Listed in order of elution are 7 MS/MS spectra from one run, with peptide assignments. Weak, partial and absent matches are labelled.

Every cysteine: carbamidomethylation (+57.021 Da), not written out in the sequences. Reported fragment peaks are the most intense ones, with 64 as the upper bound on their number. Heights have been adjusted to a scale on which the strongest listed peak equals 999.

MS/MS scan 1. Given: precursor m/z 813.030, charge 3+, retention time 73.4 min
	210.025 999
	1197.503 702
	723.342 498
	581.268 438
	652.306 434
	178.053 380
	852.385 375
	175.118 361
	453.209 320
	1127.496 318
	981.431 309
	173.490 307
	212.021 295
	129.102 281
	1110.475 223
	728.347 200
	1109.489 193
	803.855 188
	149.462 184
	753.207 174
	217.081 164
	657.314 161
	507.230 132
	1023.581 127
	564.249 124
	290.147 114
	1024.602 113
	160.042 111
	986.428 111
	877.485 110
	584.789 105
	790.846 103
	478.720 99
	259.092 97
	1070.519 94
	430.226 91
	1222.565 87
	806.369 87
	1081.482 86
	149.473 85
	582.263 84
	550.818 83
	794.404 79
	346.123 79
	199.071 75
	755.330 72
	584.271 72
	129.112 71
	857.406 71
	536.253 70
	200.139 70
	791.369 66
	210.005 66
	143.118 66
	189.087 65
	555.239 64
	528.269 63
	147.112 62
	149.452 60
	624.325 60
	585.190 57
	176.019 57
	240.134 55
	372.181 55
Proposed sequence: [Acetyl]-VEKEEAGGGGGGGISEEEAAQYDR
Certainty: 0.99
Formula: C99H153N29O43; Matched intensity: 51%; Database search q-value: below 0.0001
Ions assigned:
175.118,y1
290.147,y2
453.209,y3
581.268,y4
652.306,y5
723.342,y6
852.385,y7
981.431,y8
1110.475,y9
1197.503,y10
528.269,b4
657.314,b5
728.347,b6
478.720,b10^2+
507.230,b11^2+
1127.496,b13
564.249,b13^2+
1109.489,b13-H2O
1222.565,b14-H2O
189.087,int SE-CO
199.071,int SE-H2O
217.081,int SE
259.092,int EE
346.123,int SEE

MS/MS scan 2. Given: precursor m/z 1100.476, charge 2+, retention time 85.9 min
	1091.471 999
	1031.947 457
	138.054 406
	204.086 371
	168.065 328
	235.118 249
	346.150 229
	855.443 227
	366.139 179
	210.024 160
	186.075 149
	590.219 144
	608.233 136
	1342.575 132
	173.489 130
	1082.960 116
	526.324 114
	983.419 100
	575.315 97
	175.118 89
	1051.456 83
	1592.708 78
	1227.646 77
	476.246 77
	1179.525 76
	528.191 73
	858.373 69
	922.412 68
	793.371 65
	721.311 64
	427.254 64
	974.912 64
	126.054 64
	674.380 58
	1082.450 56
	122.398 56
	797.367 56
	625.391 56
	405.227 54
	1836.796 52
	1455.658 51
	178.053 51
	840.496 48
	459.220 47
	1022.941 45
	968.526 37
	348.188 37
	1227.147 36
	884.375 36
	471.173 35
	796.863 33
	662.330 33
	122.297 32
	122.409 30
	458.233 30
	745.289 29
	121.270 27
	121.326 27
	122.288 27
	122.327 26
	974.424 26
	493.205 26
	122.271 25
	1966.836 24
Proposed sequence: HPEEDHLYQEEMQEMVR
Certainty: 0.99
Formula: C92H138N26O33S2; Matched intensity: 51%; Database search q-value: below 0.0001
Ions assigned:
175.118,y1
405.227,y3
662.330,y5
793.371,y6
922.412,y7
1051.456,y8
1179.525,y9
1342.575,y10
1455.658,y11
1592.708,y12
796.863,y12^2+
1836.796,y14
983.419,y15^2+
1031.947,y16^2+
235.118,b2
493.205,b4
608.233,b5
745.289,b6
858.373,b7
974.424,y15-H2O^2+
974.912,y15-NH3^2+
1022.941,y16-H2O^2+
346.150,b3-H2O
590.219,b5-H2O
1091.471,prec-H2O^2+
471.173,int PEED
721.311,int PEEDHL
797.367,y12^2+ M+1

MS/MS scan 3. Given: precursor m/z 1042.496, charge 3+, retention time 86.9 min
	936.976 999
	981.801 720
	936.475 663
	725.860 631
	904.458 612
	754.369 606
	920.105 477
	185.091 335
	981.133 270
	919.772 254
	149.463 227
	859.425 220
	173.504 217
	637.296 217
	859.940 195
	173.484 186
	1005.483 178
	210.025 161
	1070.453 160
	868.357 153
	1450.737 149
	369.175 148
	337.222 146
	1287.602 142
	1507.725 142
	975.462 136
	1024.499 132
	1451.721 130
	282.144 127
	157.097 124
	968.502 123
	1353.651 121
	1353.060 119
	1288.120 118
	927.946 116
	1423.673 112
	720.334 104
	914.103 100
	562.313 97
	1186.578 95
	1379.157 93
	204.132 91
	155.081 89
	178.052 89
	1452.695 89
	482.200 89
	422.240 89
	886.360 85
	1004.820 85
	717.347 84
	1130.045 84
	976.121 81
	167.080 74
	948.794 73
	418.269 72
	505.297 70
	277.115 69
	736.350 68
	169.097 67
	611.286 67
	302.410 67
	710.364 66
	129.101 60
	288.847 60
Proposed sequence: [Acetyl]-AAPSPSGGGGSGGGGGTPGPIGPPASGHPAVSSMQGK
Certainty: 0.90
Formula: C130H205N41O47S; Matched intensity: 52%; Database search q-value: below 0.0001
Ions assigned:
204.132,y2
637.296,y6
904.458,y9
1353.651,y14
725.860,y15^2+
1507.725,y16
754.369,y16^2+
859.425,y18^2+
936.475,y20^2+
1379.157,y33^2+
981.133,y35^3+
185.091,b2
282.144,b3
369.175,b4
129.101,y1-H2O
1024.499,y10-NH3
717.347,y15-NH3^2+
927.946,y20-NH3^2+
167.080,b2-H2O
157.097,a2
155.081,int PG
169.097,int AP
422.240,int PGPIG
936.976,y20^2+ M+1

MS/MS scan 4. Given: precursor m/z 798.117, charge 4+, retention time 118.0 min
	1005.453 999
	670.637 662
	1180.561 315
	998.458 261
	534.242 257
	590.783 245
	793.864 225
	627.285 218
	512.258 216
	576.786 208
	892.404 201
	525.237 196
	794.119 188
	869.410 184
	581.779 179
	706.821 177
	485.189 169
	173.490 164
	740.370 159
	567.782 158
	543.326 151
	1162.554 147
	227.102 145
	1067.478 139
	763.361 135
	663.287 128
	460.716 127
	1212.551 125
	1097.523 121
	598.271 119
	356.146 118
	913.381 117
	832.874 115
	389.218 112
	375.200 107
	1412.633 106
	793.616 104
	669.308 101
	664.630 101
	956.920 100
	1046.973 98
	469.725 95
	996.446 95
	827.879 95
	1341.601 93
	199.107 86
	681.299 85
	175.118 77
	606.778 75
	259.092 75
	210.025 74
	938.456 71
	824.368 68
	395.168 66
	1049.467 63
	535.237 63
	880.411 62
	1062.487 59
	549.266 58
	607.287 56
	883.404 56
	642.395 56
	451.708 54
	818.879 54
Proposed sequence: EAGHGTQKEEIPEEELAEDVEEIDHAER
Certainty: 0.99
Formula: C132H205N37O55; Matched intensity: 85%; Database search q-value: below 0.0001
Ions assigned:
175.118,y1
375.200,y3
512.258,y4
627.285,y5
740.370,y6
869.410,y7
998.458,y8
1097.523,y9
549.266,y9^2+
1212.551,y10
606.778,y10^2+
1341.601,y11
1412.633,y12
706.821,y12^2+
763.361,y13^2+
827.879,y14^2+
892.404,y15^2+
956.920,y16^2+
1005.453,y17^2+
670.637,y17^3+
395.168,b4
681.299,b7
469.725,b9^2+
1067.478,b10
534.242,b10^2+
1180.561,b11
590.783,b11^2+
832.874,b15^2+
1046.973,b19^2+
598.271,y10-NH3^2+
818.879,y14-H2O^2+
883.404,y15-H2O^2+
996.446,y17-H2O^2+
663.287,b7-H2O
460.716,b9-H2O^2+
1049.467,b10-H2O
525.237,b10-H2O^2+
1162.554,b11-H2O
581.779,b11-H2O^2+
824.368,b15-NH3^2+
880.411,b16-H2O^2+
793.616,prec-H2O^4+
793.864,prec-NH3^4+
199.107,int PE-CO
227.102,int PE
259.092,int EE
356.146,int PEE
485.189,int PEEE
669.308,int PEEELA
794.119,prec-NH3^4+ M+1

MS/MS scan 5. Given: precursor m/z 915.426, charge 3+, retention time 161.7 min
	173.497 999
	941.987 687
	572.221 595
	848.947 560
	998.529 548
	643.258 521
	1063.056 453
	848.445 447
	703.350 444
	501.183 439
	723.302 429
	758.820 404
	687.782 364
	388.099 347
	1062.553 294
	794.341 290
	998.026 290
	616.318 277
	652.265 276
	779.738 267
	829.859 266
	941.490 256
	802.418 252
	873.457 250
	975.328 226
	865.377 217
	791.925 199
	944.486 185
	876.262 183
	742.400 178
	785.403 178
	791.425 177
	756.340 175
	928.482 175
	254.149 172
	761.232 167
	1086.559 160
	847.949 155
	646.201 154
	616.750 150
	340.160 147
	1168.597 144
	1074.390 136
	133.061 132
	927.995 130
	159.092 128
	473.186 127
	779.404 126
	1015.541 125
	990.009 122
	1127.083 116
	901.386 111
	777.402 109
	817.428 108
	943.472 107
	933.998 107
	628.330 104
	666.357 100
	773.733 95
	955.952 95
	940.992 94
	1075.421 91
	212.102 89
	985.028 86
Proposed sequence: GPADMASQCWGAAAAAAAAAAAVSGGAQQR
Certainty: 0.60
Ions assigned:
616.318,y6
703.350,y7
802.418,y8
873.457,y9
944.486,y10
1086.559,y12
159.092,imm W

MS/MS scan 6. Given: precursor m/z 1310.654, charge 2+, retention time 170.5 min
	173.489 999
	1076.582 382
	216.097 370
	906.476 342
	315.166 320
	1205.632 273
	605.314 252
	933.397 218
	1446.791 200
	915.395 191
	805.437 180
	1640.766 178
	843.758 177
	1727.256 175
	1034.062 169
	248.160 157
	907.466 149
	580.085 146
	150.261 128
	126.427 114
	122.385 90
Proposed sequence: SQVMDEATALQLQEGLTSIEEVTK
Certainty: 0.90
Formula: C110H186N28O43S; Matched intensity: 48%; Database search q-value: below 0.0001
Ions assigned:
248.160,y2
605.314,y5
906.476,y8
1076.582,y10
1205.632,y11
216.097,b2
315.166,b3
933.397,b9
915.395,b9-H2O

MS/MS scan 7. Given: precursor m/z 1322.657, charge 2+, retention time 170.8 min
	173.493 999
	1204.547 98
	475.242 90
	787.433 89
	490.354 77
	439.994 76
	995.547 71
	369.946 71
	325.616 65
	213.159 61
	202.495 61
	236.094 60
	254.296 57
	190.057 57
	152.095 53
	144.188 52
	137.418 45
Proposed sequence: VLILDEATSALDAQCEQALQNWR
Certainty: 0.60
Ions assigned:
475.242,y3
787.433,y6
1204.547,y9
213.159,b2
995.547,b10-H2O

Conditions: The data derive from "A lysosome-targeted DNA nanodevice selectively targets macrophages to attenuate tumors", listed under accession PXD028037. The sample analysed here came from Mus musculus. The proteins were cleaved with trypsin. Spectra were recorded on Orbitrap Fusion Lumos using HCD fragmentation.